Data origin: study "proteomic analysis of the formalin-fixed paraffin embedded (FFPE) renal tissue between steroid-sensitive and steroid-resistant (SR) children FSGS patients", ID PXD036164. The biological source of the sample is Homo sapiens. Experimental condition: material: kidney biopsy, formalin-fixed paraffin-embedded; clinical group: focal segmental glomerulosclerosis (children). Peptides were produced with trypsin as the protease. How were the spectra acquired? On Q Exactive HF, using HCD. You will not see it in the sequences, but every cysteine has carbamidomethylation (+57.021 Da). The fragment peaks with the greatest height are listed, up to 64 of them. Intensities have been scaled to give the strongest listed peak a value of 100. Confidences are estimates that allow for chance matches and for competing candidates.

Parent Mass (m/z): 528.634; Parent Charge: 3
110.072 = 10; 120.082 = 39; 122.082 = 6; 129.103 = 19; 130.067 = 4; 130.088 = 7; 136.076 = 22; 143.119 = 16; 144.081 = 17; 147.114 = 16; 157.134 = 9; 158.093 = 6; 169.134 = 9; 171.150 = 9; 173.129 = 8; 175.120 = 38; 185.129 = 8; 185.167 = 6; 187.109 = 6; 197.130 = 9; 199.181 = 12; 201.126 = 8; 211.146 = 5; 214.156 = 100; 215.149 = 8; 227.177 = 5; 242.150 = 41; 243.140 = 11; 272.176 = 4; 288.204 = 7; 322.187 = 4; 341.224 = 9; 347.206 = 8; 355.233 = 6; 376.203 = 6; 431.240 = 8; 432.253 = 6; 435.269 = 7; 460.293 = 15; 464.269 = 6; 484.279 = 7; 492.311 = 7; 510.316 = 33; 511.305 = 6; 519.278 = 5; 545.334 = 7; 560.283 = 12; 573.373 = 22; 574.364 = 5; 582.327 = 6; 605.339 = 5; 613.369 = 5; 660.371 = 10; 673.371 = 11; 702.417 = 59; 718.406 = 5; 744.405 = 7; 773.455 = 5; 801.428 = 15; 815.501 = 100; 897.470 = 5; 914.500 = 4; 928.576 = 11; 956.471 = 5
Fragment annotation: y1 = 175.120, y3 = 431.240, y4 = 560.283, y5 = 673.371, y6 = 744.405, y7 = 801.428, y8 = 914.500, b2 = 185.129, y1-NH3 = 158.093, y8-NH3 = 897.470, a2 = 157.134
Proposed sequence: LAAELATLGALEQQR
Probability: 90%
PTMs: none; Calculated monoisotopic mass: 1582.8679 Da; Intensity explained: 14%; Bond coverage: 8 of 14; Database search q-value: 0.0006; Source protein: Protein FAM98C (FAM98C, Q17RN3); Residues: 46-60